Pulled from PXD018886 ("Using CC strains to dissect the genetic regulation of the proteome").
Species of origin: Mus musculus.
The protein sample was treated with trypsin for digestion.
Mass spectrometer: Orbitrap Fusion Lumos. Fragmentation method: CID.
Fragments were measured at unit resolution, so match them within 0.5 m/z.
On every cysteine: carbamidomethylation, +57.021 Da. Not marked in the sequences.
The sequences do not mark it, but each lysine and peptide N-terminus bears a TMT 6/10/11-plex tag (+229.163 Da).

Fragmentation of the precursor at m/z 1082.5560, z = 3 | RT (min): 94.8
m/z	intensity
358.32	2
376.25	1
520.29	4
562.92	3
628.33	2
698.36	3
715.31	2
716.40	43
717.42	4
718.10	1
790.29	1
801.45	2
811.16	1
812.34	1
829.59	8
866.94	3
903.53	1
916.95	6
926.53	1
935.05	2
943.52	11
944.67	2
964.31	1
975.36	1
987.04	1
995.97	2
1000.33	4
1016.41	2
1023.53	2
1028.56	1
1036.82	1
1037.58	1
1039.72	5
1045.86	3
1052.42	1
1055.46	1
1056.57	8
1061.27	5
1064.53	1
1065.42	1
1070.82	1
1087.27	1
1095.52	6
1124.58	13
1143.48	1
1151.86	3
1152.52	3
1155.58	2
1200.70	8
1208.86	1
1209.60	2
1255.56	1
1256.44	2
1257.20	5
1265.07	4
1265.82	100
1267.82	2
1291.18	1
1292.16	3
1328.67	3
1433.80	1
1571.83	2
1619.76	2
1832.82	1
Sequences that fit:
- QPNENGMSIQNENFEEVINLPVGSK	99%
Modified residues: only the fixed ones
Chemical formula: C134[13C]8H227N35[15N]2O47S
Theoretical neutral mass: 3244.6440 Da
Error: +0.7 ppm
Backbone bonds with an ion: 11 of 24
Neutral mass: 3244.646 Da
Residues the ladder does not order: Q1-M7, S8-I9, N11-E12, N13-F14, P21-V22, G23-K25
Fragment assignments:
* 1265.82 = b20²⁺
* 716.40 = y5
* 943.52 = y7
* 1200.70 = b9
* 1056.57 = y8
* 829.59 = y6
* 1095.52 = b17²⁺
* 916.95 = b14²⁺
* 1039.72 = y8-NH3
* 1000.33 = b7
* 717.42 = y5 isotope
* 520.29 = y3
* 1328.67 = b10
* 1045.86 = b16²⁺
* 1152.52 = b18²⁺
* 1571.83 = b12
* 944.67 = y7 isotope
* 1832.82 = b14